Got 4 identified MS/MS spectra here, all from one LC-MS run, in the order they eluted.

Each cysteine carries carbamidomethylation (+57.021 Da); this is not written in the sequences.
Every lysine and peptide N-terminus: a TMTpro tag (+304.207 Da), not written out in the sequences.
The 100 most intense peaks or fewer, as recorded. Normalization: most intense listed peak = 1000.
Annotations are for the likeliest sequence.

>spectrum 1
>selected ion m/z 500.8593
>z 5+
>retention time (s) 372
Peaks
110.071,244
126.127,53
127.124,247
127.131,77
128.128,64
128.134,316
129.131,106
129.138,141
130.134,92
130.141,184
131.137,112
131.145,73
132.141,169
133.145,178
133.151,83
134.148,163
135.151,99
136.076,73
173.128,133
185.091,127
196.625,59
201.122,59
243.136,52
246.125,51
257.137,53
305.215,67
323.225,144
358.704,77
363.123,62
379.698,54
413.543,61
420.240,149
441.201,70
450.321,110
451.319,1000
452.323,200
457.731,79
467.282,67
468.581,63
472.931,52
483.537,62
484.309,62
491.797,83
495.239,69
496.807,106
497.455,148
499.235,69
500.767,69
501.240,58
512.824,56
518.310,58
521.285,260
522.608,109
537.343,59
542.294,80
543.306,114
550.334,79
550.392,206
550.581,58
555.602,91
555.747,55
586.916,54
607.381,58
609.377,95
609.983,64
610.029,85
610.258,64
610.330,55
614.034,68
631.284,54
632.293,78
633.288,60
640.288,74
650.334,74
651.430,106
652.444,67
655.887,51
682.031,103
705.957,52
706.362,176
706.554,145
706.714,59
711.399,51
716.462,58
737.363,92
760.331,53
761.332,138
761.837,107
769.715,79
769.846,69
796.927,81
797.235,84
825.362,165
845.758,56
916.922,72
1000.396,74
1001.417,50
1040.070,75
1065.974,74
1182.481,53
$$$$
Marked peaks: {"451.319": "y(1) +K", "550.392": "y(2) +V", "651.430": "y(3) +T", "796.927": "y(11)++", "420.240": "b(1) +D", "521.285": "b(2) +T", "650.334": "b(3) +E", "761.332": "b(10)++", "825.362": "b(11)++ +Q", "497.455": "precursor-NH3^5", "110.071": "Imm-H", "305.215": "tag ion", "126.127": "reporter ion", "127.124": "reporter ion", "127.131": "reporter ion", "128.128": "reporter ion", "128.134": "reporter ion", "129.131": "reporter ion", "129.138": "reporter ion", "130.134": "reporter ion", "130.141": "reporter ion", "131.137": "reporter ion", "131.145": "reporter ion", "132.141": "reporter ion", "133.145": "reporter ion", "133.151": "reporter ion", "134.148": "reporter ion", "135.151": "reporter ion", "452.323": "y(1) iso1", "761.837": "b(10)++ iso1"}
Candidate peptides:
  DTEEEDFHVDQVTTVK (confident)

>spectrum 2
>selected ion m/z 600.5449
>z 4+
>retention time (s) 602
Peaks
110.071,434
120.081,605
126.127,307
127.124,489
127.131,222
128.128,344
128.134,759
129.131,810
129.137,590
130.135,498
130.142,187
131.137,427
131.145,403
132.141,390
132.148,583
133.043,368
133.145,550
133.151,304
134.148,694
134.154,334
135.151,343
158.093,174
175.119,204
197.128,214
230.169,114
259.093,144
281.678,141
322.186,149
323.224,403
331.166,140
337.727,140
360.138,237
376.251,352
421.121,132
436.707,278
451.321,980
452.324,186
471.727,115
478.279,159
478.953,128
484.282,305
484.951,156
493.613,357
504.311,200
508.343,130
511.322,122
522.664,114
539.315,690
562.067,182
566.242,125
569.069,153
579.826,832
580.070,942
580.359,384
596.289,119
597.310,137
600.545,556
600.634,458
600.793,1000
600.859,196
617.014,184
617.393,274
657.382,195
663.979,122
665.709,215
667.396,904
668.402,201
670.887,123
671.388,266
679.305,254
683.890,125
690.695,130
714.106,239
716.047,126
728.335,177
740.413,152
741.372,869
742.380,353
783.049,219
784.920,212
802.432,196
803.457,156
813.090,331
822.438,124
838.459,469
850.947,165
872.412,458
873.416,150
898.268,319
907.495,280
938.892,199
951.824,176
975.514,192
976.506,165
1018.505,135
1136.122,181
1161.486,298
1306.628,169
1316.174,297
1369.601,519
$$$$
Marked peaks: {"451.321": "y(1) +K", "580.359": "y(2) +E", "667.396": "y(3) +S", "376.251": "b(1) +A", "539.315": "b(2) +Y", "741.372": "b(4) +SD", "872.412": "b(5) +M", "1161.486": "b(7) +CE", "281.678": "y(2)-H2O++", "511.322": "a(2)", "596.289": "precursor-NH3++++", "600.545": "precursor++++", "360.138": "int TEE", "421.121": "int MCE", "133.043": "Imm-C(cam)", "126.127": "reporter ion", "127.124": "reporter ion", "127.131": "reporter ion", "128.128": "reporter ion", "128.134": "reporter ion", "129.131": "reporter ion", "129.137": "reporter ion", "130.135": "reporter ion", "130.142": "reporter ion", "131.137": "reporter ion", "131.145": "reporter ion", "132.141": "reporter ion", "132.148": "reporter ion", "133.145": "reporter ion", "133.151": "reporter ion", "134.148": "reporter ion", "134.154": "reporter ion", "135.151": "reporter ion", "452.324": "y(1) iso1", "600.793": "precursor++++ iso1", "668.402": "y(3) iso1", "742.380": "b(4) iso1", "873.416": "b(5) iso1"}
Candidate peptides:
  AYSDMCELTEEVSEK (confident)

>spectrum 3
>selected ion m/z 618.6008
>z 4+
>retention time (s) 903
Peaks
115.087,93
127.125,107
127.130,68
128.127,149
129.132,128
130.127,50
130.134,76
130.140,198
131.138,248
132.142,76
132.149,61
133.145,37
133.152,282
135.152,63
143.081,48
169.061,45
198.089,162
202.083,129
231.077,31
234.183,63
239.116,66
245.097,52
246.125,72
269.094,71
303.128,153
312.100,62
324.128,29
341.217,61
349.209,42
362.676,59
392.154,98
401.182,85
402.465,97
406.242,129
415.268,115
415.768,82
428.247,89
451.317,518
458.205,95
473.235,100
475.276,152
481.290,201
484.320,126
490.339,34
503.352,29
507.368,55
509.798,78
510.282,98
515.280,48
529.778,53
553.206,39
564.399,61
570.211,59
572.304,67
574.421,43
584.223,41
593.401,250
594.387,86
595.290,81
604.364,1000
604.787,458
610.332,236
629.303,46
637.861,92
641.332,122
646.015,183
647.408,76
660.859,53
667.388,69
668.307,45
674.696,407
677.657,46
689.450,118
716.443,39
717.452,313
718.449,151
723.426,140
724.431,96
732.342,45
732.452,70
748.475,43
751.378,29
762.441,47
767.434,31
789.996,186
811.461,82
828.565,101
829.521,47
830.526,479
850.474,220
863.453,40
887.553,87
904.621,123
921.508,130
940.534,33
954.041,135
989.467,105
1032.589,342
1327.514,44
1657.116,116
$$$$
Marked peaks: {"451.317": "y(1) +K", "593.401": "y(3) +AA", "811.461": "y(5) +SM", "406.242": "y(5)++", "604.364": "b(3) +ALD", "717.452": "b(4) +L", "830.526": "b(5) +L", "921.508": "y(6)-H2O", "689.450": "a(4)", "341.217": "int IVQ", "127.125": "reporter ion", "127.130": "reporter ion", "128.127": "reporter ion", "129.132": "reporter ion", "130.134": "reporter ion", "130.140": "reporter ion", "131.138": "reporter ion", "132.142": "reporter ion", "132.149": "reporter ion", "133.145": "reporter ion", "133.152": "reporter ion", "135.152": "reporter ion", "718.449": "b(4) iso1"}
Candidate peptides:
  ALDLLMGSNTIVQSMAAK (probable)

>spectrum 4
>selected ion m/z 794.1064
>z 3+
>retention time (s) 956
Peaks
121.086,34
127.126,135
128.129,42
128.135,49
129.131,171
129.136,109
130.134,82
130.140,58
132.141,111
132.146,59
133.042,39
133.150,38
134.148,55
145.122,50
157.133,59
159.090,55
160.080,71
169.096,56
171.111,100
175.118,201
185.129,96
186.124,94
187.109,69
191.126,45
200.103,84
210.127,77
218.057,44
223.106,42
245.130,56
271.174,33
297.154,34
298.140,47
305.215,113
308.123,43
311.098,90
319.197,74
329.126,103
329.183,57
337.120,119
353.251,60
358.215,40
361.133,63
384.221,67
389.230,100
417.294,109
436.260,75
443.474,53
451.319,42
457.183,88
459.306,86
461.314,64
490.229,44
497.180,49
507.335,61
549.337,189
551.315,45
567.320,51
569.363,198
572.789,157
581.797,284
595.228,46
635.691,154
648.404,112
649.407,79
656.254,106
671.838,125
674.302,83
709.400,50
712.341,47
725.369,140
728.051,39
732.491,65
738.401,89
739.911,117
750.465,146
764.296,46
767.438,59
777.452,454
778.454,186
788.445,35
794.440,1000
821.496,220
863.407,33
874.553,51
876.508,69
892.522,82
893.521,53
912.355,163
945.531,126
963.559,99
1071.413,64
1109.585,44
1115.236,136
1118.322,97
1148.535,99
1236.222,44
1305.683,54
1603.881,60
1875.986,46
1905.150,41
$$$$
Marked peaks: {"175.118": "y(1) +R", "821.496": "y(7)", "892.522": "y(8) +A", "963.559": "y(9) +A", "1603.881": "y(16)", "436.260": "b(1) +M", "549.337": "b(2) +L", "648.404": "b(3) +V", "777.452": "b(4) +E", "945.531": "b(6) +PA", "271.174": "y(2)-NH3", "788.445": "precursor-NH3+++", "200.103": "int GAA", "298.140": "int EPA", "308.123": "int YSG", "329.126": "int PAC", "457.183": "int PACGA", "133.042": "Imm-C(cam)", "305.215": "tag ion", "127.126": "reporter ion", "128.129": "reporter ion", "128.135": "reporter ion", "129.131": "reporter ion", "129.136": "reporter ion", "130.134": "reporter ion", "130.140": "reporter ion", "132.141": "reporter ion", "132.146": "reporter ion", "133.150": "reporter ion", "134.148": "reporter ion", "649.407": "b(3) iso1", "778.454": "b(4) iso1", "893.521": "y(8) iso1"}
Candidate peptides:
  MLVEPACGAALAAIYSGLLR (probable)

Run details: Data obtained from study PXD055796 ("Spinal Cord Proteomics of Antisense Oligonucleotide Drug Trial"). The material is from Homo sapiens. Sample details: run type: fraction series; material: spinal cord tissue; extract: high-pH reversed-phase peptide fraction; fraction: 43. Cleaved with trypsin. The instrument was Orbitrap Astral, and the fragmentation method was HCD.